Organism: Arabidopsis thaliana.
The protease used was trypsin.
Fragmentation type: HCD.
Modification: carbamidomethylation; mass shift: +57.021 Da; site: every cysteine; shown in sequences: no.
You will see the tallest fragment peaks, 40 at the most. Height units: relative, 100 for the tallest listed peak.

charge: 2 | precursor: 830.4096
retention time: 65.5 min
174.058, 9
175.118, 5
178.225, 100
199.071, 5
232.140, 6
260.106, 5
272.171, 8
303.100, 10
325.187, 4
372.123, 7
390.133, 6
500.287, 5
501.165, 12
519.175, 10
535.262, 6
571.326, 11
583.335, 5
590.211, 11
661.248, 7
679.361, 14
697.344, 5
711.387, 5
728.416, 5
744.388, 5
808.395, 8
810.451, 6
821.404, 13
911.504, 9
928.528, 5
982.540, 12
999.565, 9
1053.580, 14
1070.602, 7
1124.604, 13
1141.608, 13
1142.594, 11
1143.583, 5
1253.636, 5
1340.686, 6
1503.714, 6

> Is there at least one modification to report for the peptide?
Yes, this peptide has acetylation on the N-terminus.

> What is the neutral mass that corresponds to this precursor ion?
With 1.00728 as the proton mass, (m/z − 1.00728) × 2 = 1658.805 Da.

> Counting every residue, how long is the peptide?
It has 15 residues.

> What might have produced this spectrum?
- (ac)-MESEAAATVQATRPR | 0.99

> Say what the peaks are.
174.058 b1 | 175.118 y1 | 272.171 y2 | 303.100 b2 | 372.123 b3-H2O | 390.133 b3 | 500.287 y9²⁺ | 501.165 b4-H2O | 519.175 b4 | 571.326 y11²⁺ | 583.335 y5-NH3 | 590.211 b5 | 661.248 b6 | 679.361 y13²⁺ | 711.387 y6-NH3 | 728.416 y6 | 810.451 y7-NH3 | 821.404 precursor-H2O²⁺ | 911.504 y8-NH3 | 928.528 y8 | 982.540 y9-NH3 | 999.565 y9 | 1053.580 y10-NH3 | 1070.602 y10 | 1340.686 y13-NH3

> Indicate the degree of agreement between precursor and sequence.
A theoretical m/z of 830.4096 puts the error at 0.0 ppm.